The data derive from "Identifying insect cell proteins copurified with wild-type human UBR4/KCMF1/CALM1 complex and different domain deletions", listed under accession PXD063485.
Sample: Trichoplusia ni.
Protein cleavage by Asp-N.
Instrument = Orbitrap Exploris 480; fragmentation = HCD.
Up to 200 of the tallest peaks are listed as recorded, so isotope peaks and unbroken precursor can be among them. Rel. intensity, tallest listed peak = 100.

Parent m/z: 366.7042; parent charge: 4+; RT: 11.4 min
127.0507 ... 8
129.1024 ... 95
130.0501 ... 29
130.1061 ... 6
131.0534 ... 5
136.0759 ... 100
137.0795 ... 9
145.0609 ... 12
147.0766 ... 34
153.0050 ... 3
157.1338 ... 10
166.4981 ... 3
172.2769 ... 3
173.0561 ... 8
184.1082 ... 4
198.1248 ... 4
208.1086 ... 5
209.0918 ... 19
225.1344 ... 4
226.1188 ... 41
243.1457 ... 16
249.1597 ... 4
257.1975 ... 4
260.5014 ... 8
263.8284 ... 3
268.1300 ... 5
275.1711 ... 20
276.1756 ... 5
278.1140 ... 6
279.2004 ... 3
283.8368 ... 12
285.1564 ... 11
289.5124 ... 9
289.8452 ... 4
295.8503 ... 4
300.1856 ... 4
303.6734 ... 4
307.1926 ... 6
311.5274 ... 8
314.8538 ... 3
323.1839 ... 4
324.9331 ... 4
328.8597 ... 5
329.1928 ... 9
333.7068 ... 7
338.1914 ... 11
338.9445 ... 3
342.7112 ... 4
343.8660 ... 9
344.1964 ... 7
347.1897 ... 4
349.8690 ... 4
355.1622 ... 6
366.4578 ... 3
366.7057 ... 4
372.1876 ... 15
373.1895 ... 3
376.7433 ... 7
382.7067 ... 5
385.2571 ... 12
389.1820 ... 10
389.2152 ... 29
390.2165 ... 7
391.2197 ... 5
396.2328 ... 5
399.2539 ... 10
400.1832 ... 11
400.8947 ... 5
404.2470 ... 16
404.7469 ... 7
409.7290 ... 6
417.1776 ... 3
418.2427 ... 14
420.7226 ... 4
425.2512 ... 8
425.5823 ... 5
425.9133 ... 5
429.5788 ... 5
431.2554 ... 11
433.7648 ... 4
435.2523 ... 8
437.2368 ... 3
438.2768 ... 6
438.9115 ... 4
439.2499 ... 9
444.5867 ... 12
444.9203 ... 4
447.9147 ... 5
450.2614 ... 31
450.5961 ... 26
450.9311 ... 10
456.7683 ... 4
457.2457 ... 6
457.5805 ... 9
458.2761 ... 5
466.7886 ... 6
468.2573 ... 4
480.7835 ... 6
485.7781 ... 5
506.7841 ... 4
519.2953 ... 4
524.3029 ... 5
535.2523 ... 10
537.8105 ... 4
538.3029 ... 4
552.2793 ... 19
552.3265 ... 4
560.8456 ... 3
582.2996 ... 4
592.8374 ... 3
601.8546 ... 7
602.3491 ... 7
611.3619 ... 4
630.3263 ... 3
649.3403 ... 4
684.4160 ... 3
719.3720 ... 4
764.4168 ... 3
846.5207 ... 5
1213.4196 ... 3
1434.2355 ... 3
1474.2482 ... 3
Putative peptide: DGGNKKKALYNKQ, almost certain
Modified residues: none
Calculated monoisotopic mass: 1462.7892 Da
Matched intensity: 37%
Bond coverage: 7 of 12
Protein: Protein alan shepard (LOC113498558, A0A7E5W1L4)
Protein positions: 334-346
Residues whose order the peaks leave open: G3-N4, K5-L9
Labelled peaks: 130.0501 is y1-NH3; 131.0534 is y1-NH3 isotope; 136.0759 is imm(Y); 137.0795 is imm(Y) isotope; 145.0609 is a2; 147.0766 is y1; 173.0561 is b2; 268.1300 is y4-NH3++; 275.1711 is y2; 276.1756 is y2 isotope; 366.7057 is precursor++++; 372.1876 is y3-NH3; 373.1895 is y3-NH3 isotope; 389.2152 is y3; 390.2165 is y3 isotope; 431.2554 is y11+++; 450.2614 is y12+++; 450.5961 is y12+++ isotope; 450.9311 is y12+++ 2nd isotope; 456.7683 is b9++; 519.2953 is internal LYNK; 535.2523 is y4-NH3; 538.3029 is b10++; 552.2793 is y4; 560.8456 is y9++; 582.2996 is b6-H2O; 719.3720 is y6-NH3